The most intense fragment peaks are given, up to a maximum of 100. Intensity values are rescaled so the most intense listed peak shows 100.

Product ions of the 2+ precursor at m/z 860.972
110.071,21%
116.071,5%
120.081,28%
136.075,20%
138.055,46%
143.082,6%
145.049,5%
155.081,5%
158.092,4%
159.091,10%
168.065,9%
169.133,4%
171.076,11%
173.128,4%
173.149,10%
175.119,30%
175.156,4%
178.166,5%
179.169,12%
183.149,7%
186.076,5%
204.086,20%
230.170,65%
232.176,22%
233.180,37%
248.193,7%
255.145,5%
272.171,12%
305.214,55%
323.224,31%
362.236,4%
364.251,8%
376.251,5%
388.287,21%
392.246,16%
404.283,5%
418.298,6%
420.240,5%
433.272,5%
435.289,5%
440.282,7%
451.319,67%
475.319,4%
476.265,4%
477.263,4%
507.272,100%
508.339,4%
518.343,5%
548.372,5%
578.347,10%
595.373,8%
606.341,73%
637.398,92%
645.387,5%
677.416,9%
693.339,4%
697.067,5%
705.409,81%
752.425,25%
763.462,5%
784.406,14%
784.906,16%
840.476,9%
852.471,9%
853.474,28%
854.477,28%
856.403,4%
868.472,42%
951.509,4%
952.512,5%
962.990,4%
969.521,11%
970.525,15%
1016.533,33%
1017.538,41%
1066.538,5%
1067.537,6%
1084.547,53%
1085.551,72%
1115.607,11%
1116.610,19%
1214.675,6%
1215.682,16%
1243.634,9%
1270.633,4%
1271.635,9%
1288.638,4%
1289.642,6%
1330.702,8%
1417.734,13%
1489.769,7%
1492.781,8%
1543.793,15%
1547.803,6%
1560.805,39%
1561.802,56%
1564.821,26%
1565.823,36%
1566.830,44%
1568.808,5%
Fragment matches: y1 = 451.319; y2 = 637.398; y3 = 752.425; y4 = 853.474; y5 = 1016.533; y6 = 1115.607; y7 = 1214.675; b1 = 392.246; b2 = 507.272; b3 = 606.341; b4 = 705.409; b5 = 868.472; b6 = 969.521; b7 = 1084.547; b8 = 1270.633; b6-H2O = 951.509; b7-H2O = 1066.538; a1 = 364.251; a3 = 578.347; a4 = 677.416; a5 = 840.476; Y immonium = 136.075; W immonium = 159.091; cleaved tag = 305.214; y4 M+1 = 854.477; b6-H2O M+1 = 952.512; y5 M+1 = 1017.538; b7-H2O M+1 = 1067.537
Candidate: (+304.21)-SDVVYTDWK(+304.21)
Assignment confidence: near certain
Not ruled out: none found
PTMs: a TMTpro tag on the N-terminus and a TMTpro tag on K9
Molecular formula: C67[13C]14H123N13[15N]4O23
Bonds covered: 8 of 8
Species: Homo sapiens

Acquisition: Source organism: Homo sapiens. The peptides come from proteins digested with trypsin. Recorded with HCD fragmentation (instrument: Orbitrap Exploris 480).